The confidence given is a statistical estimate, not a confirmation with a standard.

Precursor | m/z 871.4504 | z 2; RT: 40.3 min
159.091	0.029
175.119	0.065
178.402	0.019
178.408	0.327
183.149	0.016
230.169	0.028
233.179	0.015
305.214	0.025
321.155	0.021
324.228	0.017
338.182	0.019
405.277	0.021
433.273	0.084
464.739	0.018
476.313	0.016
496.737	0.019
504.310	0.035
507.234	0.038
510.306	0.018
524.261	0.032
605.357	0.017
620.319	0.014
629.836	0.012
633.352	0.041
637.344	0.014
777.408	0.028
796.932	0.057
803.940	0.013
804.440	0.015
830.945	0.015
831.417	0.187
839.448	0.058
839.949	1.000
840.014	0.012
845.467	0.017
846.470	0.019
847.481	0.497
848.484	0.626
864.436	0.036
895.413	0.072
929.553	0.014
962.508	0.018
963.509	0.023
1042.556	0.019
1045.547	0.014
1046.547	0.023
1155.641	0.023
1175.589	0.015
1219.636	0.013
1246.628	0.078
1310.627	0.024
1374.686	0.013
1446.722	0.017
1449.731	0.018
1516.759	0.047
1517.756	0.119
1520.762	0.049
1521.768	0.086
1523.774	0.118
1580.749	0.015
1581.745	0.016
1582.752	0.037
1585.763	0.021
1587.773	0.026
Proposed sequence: [+304.2071]-QAEM[+15.9949]DPILWYR [99%]
Formula: C73[13C]7H121N17[15N]2O22S
Precursor error: +1.9 ppm
Bond coverage: 9 of 10
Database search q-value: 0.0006
From protein: Zinc finger protein 609 (ZNF609, O15014)
Location: 1123-1133
Residues whose order the peaks leave open: P6-I7
Annotation:
159.091	0.029 imm. W
175.119	0.065 y1
178.402	0.019 n/a
178.408	0.327 n/a
183.149	0.016 n/a
230.169	0.028 n/a
233.179	0.015 n/a
305.214	0.025 whole tag
321.155	0.021 y2-NH3
324.228	0.017 int PIL
338.182	0.019 y2
405.277	0.021 a1
433.273	0.084 b1
464.739	0.018 n/a
476.313	0.016 a2
496.737	0.019 n/a
504.310	0.035 b2
507.234	0.038 y3-NH3
510.306	0.018 int PILW
524.261	0.032 y3
605.357	0.017 a3
620.319	0.014 y4-NH3
629.836	0.012 n/a
633.352	0.041 b3
637.344	0.014 y4
777.408	0.028 n/a
796.932	0.057 n/a
803.940	0.013 n/a
804.440	0.015 n/a
830.945	0.015 n/a
831.417	0.187 b5-CH4SO
839.448	0.058 precursor-CH4SO 2+
839.949	1.000 n/a
840.014	0.012 n/a
845.467	0.017 n/a
846.470	0.019 n/a
847.481	0.497 y6
848.484	0.626 n/a
864.436	0.036 n/a
895.413	0.072 b5
929.553	0.014 n/a
962.508	0.018 y7
963.509	0.023 n/a
1042.556	0.019 n/a
1045.547	0.014 y8-CH4SO
1046.547	0.023 n/a
1155.641	0.023 n/a
1175.589	0.015 n/a
1219.636	0.013 n/a
1246.628	0.078 n/a
1310.627	0.024 n/a
1374.686	0.013 n/a
1446.722	0.017 n/a
1449.731	0.018 n/a
1516.759	0.047 n/a
1517.756	0.119 n/a
1520.762	0.049 n/a
1521.768	0.086 n/a
1523.774	0.118 n/a
1580.749	0.015 n/a
1581.745	0.016 n/a
1582.752	0.037 n/a
1585.763	0.021 n/a
1587.773	0.026 n/a

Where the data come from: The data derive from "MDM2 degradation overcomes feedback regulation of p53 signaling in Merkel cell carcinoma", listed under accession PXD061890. Sample from Homo sapiens. Cleaved with trypsin. Instrument = Orbitrap Fusion Lumos; fragmentation = HCD.